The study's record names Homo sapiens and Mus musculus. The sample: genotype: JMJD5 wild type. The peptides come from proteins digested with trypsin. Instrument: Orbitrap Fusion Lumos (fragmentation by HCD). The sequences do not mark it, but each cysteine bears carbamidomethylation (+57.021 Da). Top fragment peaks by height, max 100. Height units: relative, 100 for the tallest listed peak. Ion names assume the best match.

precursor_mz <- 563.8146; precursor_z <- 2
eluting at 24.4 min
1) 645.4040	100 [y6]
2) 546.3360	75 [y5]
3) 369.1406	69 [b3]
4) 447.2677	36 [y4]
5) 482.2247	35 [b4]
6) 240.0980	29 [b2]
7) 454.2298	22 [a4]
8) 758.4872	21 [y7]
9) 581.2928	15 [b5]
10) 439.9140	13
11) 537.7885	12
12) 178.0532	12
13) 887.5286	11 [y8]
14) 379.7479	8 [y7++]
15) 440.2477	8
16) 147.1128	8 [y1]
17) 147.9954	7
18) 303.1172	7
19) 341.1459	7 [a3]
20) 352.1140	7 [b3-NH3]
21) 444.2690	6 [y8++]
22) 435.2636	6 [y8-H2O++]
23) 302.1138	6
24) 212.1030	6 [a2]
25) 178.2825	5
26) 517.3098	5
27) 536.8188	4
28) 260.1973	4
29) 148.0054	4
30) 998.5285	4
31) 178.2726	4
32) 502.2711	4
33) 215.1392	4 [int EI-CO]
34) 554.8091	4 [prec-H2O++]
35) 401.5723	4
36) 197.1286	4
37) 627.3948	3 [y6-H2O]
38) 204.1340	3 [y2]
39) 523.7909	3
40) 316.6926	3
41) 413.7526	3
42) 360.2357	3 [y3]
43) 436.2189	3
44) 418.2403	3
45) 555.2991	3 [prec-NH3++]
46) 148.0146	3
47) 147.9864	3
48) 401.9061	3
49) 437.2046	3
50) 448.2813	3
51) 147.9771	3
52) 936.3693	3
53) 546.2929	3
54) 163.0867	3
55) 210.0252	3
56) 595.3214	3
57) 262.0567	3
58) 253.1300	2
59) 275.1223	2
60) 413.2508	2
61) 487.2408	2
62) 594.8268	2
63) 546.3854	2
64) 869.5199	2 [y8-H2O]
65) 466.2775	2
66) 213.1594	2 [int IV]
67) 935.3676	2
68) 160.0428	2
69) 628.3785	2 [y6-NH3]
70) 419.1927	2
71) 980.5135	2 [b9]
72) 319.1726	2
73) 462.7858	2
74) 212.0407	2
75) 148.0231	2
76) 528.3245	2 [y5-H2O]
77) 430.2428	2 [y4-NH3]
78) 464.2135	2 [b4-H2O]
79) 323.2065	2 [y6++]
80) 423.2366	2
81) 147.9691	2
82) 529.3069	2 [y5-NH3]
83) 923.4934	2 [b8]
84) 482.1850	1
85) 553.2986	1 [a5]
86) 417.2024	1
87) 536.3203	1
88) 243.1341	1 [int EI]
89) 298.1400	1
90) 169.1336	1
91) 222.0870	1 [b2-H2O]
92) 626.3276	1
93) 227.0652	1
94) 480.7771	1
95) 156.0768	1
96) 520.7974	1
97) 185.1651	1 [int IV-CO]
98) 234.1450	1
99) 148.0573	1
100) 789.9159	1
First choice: [Gln->pyro-Glu]-QQEIVVSRGK
Certainty: high
Alternatives: none
Molecular formula: C48H83N15O16
Calculated mass: 1125.6142 Da
Error: +0.4 ppm
Share of listed intensity explained: 71%
Backbone bonds with an ion: 8 of 9
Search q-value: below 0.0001
Observed mass: 1125.615 Da